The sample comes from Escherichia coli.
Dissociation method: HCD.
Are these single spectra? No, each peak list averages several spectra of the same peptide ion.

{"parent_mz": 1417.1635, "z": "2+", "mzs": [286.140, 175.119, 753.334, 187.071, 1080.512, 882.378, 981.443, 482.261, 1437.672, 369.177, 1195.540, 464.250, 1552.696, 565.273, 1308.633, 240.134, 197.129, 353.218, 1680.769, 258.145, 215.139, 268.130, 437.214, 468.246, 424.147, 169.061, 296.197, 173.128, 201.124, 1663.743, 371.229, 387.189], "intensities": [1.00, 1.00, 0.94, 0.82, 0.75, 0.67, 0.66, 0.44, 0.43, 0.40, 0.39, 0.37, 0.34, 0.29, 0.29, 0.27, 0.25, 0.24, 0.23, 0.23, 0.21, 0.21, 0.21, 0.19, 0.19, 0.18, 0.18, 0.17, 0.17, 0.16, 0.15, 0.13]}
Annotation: [(169.06, "b2"), (173.13, "internal TV-CO"), (175.12, "y1"), (187.07, "internal EG"), (197.13, "internal IT-H2O"), (201.12, "internal TV"), (215.14, "internal IT"), (240.13, "a3"), (268.13, "b3"), (286.14, "internal VEG"), (371.23, "internal GVIT"), (437.21, "y3"), (464.25, "b5-H2O"), (482.26, "b5"), (565.27, "y4"), (753.33, "y6"), (882.38, "y7"), (981.44, "y8"), (1080.51, "y9"), (1195.54, "y10"), (1308.63, "y11"), (1437.67, "y12"), (1552.70, "y13"), (1680.77, "y14")]
Likeliest peptide: E(pyro)GVITVEDGTGLQDELDVVEGMQFDR, 0.99
Modified residues: cyclisation to pyroglutamate on E1 | Molecular formula: C120H189N31O46S | Calculated mass: 2832.3124 Da | Intensity explained: 86% | Species: Escherichia coli | Residues whose order the peaks leave open: E1-G2, I4-T5, V6-L12, G21-M22, F24-D25